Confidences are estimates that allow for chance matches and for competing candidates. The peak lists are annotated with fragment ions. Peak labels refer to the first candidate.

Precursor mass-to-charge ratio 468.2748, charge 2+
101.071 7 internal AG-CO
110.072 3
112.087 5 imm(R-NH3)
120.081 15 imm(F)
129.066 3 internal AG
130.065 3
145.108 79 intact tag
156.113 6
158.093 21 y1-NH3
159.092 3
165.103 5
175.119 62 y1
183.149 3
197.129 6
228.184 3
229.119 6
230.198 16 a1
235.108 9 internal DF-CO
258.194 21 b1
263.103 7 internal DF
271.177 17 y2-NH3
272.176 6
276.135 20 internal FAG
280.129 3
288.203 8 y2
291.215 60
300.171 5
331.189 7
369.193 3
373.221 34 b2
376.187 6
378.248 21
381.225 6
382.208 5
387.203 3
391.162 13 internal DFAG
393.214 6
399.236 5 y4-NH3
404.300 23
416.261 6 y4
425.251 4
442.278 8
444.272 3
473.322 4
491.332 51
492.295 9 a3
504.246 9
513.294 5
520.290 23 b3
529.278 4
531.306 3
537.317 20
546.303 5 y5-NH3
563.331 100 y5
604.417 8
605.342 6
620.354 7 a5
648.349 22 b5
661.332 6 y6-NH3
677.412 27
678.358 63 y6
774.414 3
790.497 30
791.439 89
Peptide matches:
1) (+144.10)-IDFAGLR (highly likely, 95%)
Mods: an iTRAQ 4-plex tag on the N-terminus; Chemical formula: C40[13C]3H70N11[15N]O11; Bonds covered: 5 of 6; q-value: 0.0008; Protein match: Slit homolog 2 protein (Slit2, Q9R1B9); Residues: 73-79; Order taken from the database: A4-G5

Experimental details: Derived from Mus musculus. Recorded for this sample: material: sperm; itraq mix: Cmtm4 knockout and wild type. Digested with trypsin. MS instrument: Q Exactive.